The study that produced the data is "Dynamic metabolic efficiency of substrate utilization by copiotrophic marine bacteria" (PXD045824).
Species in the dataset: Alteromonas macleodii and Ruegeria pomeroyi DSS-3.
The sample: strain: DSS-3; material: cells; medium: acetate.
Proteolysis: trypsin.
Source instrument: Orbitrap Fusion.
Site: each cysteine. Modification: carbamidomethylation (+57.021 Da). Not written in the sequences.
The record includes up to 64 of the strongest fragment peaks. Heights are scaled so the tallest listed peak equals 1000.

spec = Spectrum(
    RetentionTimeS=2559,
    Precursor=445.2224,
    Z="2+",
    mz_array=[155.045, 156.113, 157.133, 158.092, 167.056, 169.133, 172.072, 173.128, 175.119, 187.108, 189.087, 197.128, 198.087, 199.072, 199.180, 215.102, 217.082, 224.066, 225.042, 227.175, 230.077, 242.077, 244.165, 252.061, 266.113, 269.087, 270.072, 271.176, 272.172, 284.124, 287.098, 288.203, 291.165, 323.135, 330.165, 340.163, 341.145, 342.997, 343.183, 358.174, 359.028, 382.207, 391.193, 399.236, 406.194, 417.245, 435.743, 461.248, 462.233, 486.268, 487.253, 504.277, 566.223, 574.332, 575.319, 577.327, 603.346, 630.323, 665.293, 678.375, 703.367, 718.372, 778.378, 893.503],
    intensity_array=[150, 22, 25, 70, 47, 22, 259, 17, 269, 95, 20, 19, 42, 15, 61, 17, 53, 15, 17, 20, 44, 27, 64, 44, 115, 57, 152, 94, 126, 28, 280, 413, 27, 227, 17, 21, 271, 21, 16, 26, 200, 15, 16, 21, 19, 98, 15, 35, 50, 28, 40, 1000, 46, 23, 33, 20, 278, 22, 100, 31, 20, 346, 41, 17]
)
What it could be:
* GNDVSELR, very high, 99%
Elemental formula: C35H60N12O15; Theoretical neutral mass: 888.4301 Da; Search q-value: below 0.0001; Protein's organism: Ruegeria pomeroyi
Assignments:
| m/z | ion |
|---|---|
| 155.045 | b2-NH3 |
| 158.092 | y1-NH3 |
| 172.072 | b2 |
| 175.119 | y1 |
| 187.108 | internal VS |
| 189.087 | internal SE-CO |
| 199.072 | internal SE-H2O |
| 215.102 | internal DV |
| 217.082 | internal SE |
| 230.077 | internal ND |
| 269.087 | b3-H2O |
| 270.072 | b3-NH3 |
| 271.176 | y2-NH3 |
| 287.098 | b3 |
| 288.203 | y2 |
| 330.165 | internal SEL |
| 399.236 | y3-H2O |
| 417.245 | y3 |
| 486.268 | y4-H2O |
| 487.253 | y4-NH3 |
| 504.277 | y4 |
| 603.346 | y5 |
| 718.372 | y6 |